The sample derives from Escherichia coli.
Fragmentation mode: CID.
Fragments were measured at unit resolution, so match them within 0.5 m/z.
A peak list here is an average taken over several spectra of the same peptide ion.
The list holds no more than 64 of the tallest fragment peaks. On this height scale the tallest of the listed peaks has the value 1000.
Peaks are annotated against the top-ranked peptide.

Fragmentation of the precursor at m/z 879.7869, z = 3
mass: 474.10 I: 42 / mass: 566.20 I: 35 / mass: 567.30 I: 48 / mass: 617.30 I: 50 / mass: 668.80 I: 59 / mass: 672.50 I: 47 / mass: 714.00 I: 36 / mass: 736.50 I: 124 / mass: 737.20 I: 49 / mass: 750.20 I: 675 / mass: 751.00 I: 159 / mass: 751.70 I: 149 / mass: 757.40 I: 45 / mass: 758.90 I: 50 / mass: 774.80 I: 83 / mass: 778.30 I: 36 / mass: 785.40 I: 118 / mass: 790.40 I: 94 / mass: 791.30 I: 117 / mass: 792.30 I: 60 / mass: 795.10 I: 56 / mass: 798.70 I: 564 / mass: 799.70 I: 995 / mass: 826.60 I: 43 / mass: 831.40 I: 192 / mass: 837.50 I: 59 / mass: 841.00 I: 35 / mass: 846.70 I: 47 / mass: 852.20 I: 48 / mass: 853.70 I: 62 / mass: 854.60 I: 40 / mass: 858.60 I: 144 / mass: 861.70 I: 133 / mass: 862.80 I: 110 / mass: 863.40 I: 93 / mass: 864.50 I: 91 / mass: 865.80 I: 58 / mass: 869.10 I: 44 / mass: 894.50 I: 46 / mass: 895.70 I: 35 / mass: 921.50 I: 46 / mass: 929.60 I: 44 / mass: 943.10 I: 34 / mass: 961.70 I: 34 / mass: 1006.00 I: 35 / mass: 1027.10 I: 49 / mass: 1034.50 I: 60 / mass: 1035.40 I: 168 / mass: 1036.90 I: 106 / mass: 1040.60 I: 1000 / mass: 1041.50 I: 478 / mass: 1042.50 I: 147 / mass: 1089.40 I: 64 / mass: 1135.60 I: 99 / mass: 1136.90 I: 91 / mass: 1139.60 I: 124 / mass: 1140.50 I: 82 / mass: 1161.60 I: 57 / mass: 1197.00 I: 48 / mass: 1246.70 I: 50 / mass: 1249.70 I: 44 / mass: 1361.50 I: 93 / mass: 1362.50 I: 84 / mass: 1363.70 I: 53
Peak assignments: {"y5": 567.30, "y9": 1040.60, "y10 +V": 1139.60, "y18^2": 1006.00, "y19^2 +G": 1034.50, "y21^2 +GF": 1136.90, "b11": 1135.60, "b13 +II": 1361.50, "b14^2 +H": 750.20, "b15^2 +V": 799.70, "b23^3": 831.40, "y9 M+1": 1041.50, "y10 M+1": 1140.50, "b13 M+1": 1362.50}
Possible peptides:
* YSDGFGPKPADIIHVPFNDLHAVK | 0.99
Formula: C123H181N31O34; Theoretical neutral mass: 2636.3387 Da; Share of listed intensity explained: 50%; Backbone bonds with an ion: 9 of 23; Order not shown by the fragments: Y1-D3, G4-F5, P7-D11, P16-D19, L20-V23